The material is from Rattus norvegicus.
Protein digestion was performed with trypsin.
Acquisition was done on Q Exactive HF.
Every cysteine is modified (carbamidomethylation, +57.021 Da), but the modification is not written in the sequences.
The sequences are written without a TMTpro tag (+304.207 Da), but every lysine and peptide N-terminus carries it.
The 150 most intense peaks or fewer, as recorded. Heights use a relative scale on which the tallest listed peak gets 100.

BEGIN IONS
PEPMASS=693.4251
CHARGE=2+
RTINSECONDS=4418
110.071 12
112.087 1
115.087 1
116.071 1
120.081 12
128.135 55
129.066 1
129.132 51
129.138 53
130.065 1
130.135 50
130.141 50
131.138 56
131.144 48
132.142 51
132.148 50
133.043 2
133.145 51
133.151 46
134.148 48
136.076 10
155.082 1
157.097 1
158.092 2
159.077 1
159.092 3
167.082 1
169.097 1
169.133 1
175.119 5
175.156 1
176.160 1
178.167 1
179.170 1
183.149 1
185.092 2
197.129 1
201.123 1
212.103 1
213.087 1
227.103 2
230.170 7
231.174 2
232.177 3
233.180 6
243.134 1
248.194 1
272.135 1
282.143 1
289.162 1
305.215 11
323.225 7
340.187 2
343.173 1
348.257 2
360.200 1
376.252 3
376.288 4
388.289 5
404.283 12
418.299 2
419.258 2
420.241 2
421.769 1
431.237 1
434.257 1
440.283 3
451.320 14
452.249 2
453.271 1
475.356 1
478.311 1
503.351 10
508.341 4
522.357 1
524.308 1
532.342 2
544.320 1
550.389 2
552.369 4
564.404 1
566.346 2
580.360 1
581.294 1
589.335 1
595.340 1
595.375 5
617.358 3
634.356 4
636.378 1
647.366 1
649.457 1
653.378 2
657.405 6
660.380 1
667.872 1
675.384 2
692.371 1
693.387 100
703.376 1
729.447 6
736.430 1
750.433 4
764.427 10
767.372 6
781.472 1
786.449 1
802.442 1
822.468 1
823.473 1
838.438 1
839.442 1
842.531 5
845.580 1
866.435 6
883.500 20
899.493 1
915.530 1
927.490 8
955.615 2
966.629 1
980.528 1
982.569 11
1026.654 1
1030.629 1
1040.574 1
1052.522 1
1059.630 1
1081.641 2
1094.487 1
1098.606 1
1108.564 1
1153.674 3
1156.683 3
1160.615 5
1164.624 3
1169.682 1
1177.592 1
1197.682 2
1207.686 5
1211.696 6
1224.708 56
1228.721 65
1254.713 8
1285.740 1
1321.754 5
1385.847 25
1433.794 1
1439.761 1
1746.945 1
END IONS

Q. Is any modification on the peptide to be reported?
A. No, there is none to report.

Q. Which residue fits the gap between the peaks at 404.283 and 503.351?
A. The residue matching the gap of 99.068 is valine (V), residue mass 99.068.

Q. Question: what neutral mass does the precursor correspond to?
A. By the relation M = (m/z − 1.00728) × 2, M is 1384.836 Da.

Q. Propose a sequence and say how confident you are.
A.
1) VVPEILAAGGR - 0.99

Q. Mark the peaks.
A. 175.12 (y1) | 289.16 (y3) | 360.20 (y4) | 431.24 (y5) | 544.32 (y6) | 657.41 (y7) | 786.45 (y8) | 883.50 (y9) | 982.57 (y10) | 404.28 (b1) | 503.35 (b2) | 729.45 (b4) | 842.53 (b5) | 955.62 (b6) | 1026.65 (b7) | 158.09 (y1-NH3) | 272.14 (y3-NH3) | 343.17 (y4-NH3) | 376.29 (a1) | 475.36 (a2) | 1385.85 (precursor) | 112.09 (imm(R-NH3)) | 305.22 (cleaved tag) | 128.14 (reporter ion) | 129.13 (reporter ion) | 129.14 (reporter ion) | 130.14 (reporter ion) | 130.14 (reporter ion) | 131.14 (reporter ion) | 131.14 (reporter ion) | 132.14 (reporter ion) | 132.15 (reporter ion) | 133.15 (reporter ion) | 133.15 (reporter ion) | 134.15 (reporter ion)